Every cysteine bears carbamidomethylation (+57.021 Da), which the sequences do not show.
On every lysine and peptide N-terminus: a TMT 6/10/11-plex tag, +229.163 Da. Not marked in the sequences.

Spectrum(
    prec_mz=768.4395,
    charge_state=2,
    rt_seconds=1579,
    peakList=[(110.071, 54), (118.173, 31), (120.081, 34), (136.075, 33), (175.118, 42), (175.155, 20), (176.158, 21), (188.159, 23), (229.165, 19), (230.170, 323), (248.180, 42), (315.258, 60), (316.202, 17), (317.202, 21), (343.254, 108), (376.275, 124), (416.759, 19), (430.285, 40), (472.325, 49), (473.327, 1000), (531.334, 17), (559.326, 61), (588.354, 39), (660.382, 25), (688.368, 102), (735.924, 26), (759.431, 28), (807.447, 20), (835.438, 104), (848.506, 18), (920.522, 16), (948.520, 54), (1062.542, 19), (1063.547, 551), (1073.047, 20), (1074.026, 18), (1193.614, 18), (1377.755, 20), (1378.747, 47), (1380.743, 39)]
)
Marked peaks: {"473.327": "y(2)+", "1063.547": "b(7)+", "230.170": "intact tag", "376.275": "y(1)+", "343.254": "b(1)+", "835.438": "b(5)+", "688.368": "b(4)+", "559.326": "b(3)+", "315.258": "a(1)+", "948.520": "b(6)+", "430.285": "b(2)+", "588.354": "y(3)+", "120.081": "Imm-F", "759.431": "p-H2O++", "807.447": "a(5)+", "1193.614": "y(8)+", "848.506": "y(5)+", "531.334": "a(3)+", "920.522": "a(6)+"}
Sequence: LSEEFIDPK [99%]
Elemental formula: C65[13C]8H116N12[15N]2O21 | Theoretical neutral mass: 1534.8649 Da | Cleavages seen: 8 of 8

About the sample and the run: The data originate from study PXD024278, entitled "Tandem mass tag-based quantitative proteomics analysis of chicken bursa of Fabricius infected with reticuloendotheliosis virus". The sample was sourced from Gallus gallus. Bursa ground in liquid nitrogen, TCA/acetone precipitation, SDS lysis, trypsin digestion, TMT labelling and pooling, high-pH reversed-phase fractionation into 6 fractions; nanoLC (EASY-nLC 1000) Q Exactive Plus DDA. Sample details: strain: specific-pathogen-free chicken; material: bursa of Fabricius; fraction: 5. Digestion protease: trypsin. Acquired on Q Exactive Plus with HCD.